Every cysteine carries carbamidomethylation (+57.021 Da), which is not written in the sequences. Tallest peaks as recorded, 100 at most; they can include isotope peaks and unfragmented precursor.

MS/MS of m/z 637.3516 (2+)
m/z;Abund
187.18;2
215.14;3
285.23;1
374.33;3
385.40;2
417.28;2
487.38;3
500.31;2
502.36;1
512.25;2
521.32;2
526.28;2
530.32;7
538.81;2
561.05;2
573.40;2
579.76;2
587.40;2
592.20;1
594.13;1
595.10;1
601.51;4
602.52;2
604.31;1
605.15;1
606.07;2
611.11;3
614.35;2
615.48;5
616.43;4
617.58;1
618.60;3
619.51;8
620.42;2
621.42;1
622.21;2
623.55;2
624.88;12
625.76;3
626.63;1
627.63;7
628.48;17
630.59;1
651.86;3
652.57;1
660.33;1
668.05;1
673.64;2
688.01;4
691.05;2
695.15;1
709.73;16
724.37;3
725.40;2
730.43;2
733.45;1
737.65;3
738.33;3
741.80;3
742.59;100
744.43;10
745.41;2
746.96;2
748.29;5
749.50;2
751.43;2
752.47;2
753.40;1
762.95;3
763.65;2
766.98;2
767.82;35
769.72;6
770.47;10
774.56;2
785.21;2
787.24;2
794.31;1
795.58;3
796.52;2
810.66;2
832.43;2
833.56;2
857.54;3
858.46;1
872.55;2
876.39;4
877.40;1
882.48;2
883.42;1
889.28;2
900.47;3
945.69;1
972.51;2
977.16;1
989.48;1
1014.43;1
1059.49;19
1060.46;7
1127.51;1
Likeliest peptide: TLSDIEQLNLK, probability 99%
PTMs: none
Explained intensity: 23%
Bonds covered: 7 of 10
Residues whose order the peaks leave open: T1-L2, N9-K11
Peaks accounted for:
- a2, 187.18
- b2, 215.14
- y3, 374.33
- y4, 487.38
- b5-H2O, 512.25
- b5, 530.32
- y5, 615.48
- prec-H2O++, 628.48
- y6, 744.43
- y6 iso1, 745.41
- b7-NH3, 770.47
- y7, 857.54
- y7 iso1, 858.46
- b8-H2O, 882.48
- b8, 900.47
- y8, 972.51
- y9, 1059.49
- y9 iso1, 1060.46

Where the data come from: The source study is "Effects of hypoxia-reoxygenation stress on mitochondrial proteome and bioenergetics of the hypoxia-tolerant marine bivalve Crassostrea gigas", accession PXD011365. This one is from Magallana gigas. Experimental condition: material: gill mitochondria; extract: phosphoprotein-enriched mitochondrial proteins. The proteins had been digested by trypsin. Fragments were measured at unit resolution, so match them within 0.5 m/z.